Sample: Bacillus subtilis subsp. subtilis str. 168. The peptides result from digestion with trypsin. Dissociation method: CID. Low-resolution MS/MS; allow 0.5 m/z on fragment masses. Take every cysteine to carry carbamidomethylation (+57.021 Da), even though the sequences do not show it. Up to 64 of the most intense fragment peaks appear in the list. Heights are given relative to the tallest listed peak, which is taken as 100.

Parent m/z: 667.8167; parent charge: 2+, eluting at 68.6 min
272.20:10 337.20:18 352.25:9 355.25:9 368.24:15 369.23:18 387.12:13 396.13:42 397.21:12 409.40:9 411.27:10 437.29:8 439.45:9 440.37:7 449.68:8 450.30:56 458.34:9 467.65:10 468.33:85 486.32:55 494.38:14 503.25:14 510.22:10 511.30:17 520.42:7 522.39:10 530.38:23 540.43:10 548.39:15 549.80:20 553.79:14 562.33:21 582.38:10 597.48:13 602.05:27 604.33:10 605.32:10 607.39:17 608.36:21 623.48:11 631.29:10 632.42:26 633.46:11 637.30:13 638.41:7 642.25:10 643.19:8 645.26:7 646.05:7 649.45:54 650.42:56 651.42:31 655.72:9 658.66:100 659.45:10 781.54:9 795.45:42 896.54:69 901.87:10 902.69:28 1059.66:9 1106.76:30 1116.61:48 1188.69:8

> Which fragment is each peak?
503.25 y4
632.42 y5 +E
795.45 y6 +Y
896.54 y7 +T
1059.66 y8 +Y
530.38 y8^2
1116.61 y9 +G
439.45 b4
540.43 b5 +T
1188.69 b10
486.32 y4-NH3
522.39 b5-H2O
411.27 a4
658.66 precursor-H2O^2
633.46 y5+i

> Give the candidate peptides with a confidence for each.
AFGYTYEDIQK (secure)

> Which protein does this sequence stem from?
Glutamate synthase [NADPH] large chain (gltA, P39812), residues 467 to 477.

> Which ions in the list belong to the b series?
b4, b5 and b10.